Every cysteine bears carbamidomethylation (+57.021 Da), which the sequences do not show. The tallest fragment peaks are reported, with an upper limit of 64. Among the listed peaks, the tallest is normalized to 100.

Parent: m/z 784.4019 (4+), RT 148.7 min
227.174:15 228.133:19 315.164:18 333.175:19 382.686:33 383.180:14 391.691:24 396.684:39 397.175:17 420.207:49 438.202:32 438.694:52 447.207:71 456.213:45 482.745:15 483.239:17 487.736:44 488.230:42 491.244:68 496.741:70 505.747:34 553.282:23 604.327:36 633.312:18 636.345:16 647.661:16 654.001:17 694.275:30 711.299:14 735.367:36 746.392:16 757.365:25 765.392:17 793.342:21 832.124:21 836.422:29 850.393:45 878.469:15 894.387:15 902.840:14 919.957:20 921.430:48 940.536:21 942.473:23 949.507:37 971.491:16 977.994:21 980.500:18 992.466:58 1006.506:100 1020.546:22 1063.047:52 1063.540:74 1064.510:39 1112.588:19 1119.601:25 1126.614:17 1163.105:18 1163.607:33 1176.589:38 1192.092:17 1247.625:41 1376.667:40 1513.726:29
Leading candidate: QSDKDHVTVIGAGVTLHEALAAADMLASEGK
Assignment confidence: 0.99
Intensity explained: 69%; Bond coverage: 19 of 30; From protein: Transketolase (TKTL2, A0A671USA3); Residues: 506-536; Organism: Sparus aurata; Residues the ladder does not order: Q1-H6, G13-L16, L20-A21, E29-K31
Annotated peaks: y21²⁺ (1006.506) | b21-NH3²⁺ (1063.540) | b8-H2O²⁺ (447.207) | y10²⁺ (496.741) | y5 (491.244) | y10 (992.466) | y22²⁺ (1063.047) | y4 (420.207) | y9 (921.430) | b8²⁺ (456.213) | y8 (850.393) | y10-H2O²⁺ (487.736) | y13 (1247.625) | y14 (1376.667) | b7-H2O²⁺ (396.684) | y12 (1176.589) | y6 (604.327) | y7 (735.367) | b9²⁺ (505.747) | y24²⁺ 13C (1163.607) | b6-NH3 (694.275) | y15 (1513.726) | y15²⁺ (757.365) | b10-H2O²⁺ (553.282) | y19²⁺ (942.473) | b7-NH3 (793.342) | y20²⁺ (977.994) | internal AGV (228.133) | y3 (333.175) | y23²⁺ (1112.588) | y3-H2O (315.164) | y24²⁺ (1163.105) | b7-NH3²⁺ (397.175) | b24-NH3²⁺ (1192.092) | b19-NH3²⁺ (971.491) | b8-NH3 (894.387) | b6 (711.299)

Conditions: Sample source (organism): Sparus aurata. Sample conditions: material: skin mucus; treatment: hypoxia. Proteolysis was carried out with trypsin. Acquired on Q Exactive.